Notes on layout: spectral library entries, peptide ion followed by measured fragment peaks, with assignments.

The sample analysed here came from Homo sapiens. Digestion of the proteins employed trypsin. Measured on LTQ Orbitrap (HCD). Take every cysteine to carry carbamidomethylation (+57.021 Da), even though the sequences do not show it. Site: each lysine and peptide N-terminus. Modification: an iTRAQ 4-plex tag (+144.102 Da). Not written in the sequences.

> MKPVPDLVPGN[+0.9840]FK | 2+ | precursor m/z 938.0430
101.088	3	?
103.054	1	?
110.071	1	?
120.081	3	immonium F
136.075	2	?
145.109	9	intact tag
167.092	2	?
169.133	1	internal-PV-CO
175.118	1	?
185.091	2	internal-PD-CO
197.128	1	internal-PV
213.086	4	internal-PD
228.182	3	?
246.193	1	?
291.214	17	y1+
301.199	2	?
326.171	1	internal-PDL
348.236	1	?
370.256	1	internal-KP
386.252	2	?
388.267	1	?
405.257	3	?
437.281	2	?
438.282	100	y2+
469.325	3	internal-KPV
478.775	3	b6++
520.350	5	a2+
548.346	15	b2+
553.310	6	y3+
582.372	2	?
658.400	6	?
662.326	4	?
689.373	2	?
695.457	1	?
707.383	21	y5+
716.472	7	a4+
744.467	11	b4+
800.971	1	?
842.483	2	?
956.544	1	b6+
ID confidence: secure, 99%